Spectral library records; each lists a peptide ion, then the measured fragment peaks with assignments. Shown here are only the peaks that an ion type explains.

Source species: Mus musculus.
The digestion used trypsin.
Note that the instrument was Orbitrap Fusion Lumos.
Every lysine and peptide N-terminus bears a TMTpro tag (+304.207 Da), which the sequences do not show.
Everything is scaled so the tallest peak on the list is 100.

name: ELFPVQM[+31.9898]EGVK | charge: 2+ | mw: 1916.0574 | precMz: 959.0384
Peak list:
305.213:24 (intact tag)
406.261:15 (a1)
434.256:77 (b1)
451.319:70 (y1)
547.340:96 (b2)
550.389:17 (y2)
607.408:24 (y3)
666.413:34 (a3)
674.279:11 (int. PVQM[+31.9898]EG)
694.407:94 (b3)
736.451:20 (y4)
899.483:17 (y5)
1010.510:10 (y6-NH3)
1027.540:24 (y6)
1181.618:9 (b7)
1223.661:100 (y8)
1310.658:9 (b8)
1367.676:9 (b9)
1370.731:22 (y9)
1466.752:11 (b10)
END
Confidence in the match: 90%

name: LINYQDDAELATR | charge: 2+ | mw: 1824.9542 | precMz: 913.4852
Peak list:
136.075:7 (imm(Y))
158.092:7 (y1-NH3)
175.118:38 (y1)
259.139:11 (y2-NH3)
305.214:33 (intact tag)
347.203:10 (y3)
390.303:34 (a1)
418.298:63 (b1)
460.287:40 (y4)
531.381:30 (b2)
645.424:28 (b3)
660.367:100 (y6)
775.393:66 (y7)
780.494:8 (a4)
808.487:11 (b4)
890.421:9 (y8)
936.545:8 (b5)
1018.478:9 (y9)
1051.573:8 (b6)
1166.599:16 (b7)
1181.544:18 (y10)
1278.558:7 (y11-NH3)
1295.583:26 (y11)
1366.679:9 (b9)
1408.667:31 (y12)
END
Confidence in the match: 99%

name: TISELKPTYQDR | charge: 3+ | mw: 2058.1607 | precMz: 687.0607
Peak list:
175.118:100 (y1)
305.213:22 (intact tag)
406.261:34 (b1)
418.203:9 (y3)
519.345:17 (b2)
581.266:9 (y4)
606.378:10 (b3)
735.420:31 (b4)
762.339:12 (y6-NH3)
779.366:97 (y6)
848.500:18 (b5)
1211.663:8 (y7)
1280.804:62 (b6)
1324.753:16 (y8)
1540.823:23 (y10)
END
Confidence in the match: 99%